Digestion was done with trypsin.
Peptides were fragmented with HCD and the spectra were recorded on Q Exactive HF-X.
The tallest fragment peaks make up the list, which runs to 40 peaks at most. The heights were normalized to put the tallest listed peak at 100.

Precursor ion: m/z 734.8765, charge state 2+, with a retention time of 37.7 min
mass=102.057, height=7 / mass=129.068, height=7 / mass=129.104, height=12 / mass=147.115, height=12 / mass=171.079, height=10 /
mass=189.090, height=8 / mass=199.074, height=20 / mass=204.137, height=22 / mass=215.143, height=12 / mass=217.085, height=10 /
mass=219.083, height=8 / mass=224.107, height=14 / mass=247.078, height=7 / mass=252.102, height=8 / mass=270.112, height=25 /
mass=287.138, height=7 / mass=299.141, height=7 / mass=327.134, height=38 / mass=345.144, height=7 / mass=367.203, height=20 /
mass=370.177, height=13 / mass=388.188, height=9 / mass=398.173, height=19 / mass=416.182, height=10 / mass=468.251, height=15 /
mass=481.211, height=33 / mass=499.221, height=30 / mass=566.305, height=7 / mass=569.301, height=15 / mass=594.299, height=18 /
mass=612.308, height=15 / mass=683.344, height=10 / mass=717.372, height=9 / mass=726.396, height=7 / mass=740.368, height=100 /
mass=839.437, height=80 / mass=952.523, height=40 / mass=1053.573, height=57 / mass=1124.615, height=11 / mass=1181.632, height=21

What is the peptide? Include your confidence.
1) ESAGATLVGNTTYGK (prob. 0.99)

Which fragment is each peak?
  102.057 a1
  129.068 internal AG
  129.104 y1-H2O
  147.115 y1
  189.090 a2
  199.074 b2-H2O
  204.137 y2
  215.143 internal TL
  217.085 b2
  270.112 b3-H2O
  287.138 internal SAGA
  327.134 b4-H2O
  345.144 b4
  367.203 y3
  388.188 a5
  398.173 b5-H2O
  416.182 b5
  468.251 y4
  499.221 b6-H2O
  569.301 y5
  612.308 b7-H2O
  683.344 y6
  740.368 y7
  839.437 y8
  952.523 y9
  1053.573 y10
  1124.615 y11
  1181.632 y12

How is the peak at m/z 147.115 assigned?
m/z 147.115 represents y1, namely the last residue (K), charge 1+.

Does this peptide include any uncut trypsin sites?
None.

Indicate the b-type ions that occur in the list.
b2, b4 and b5.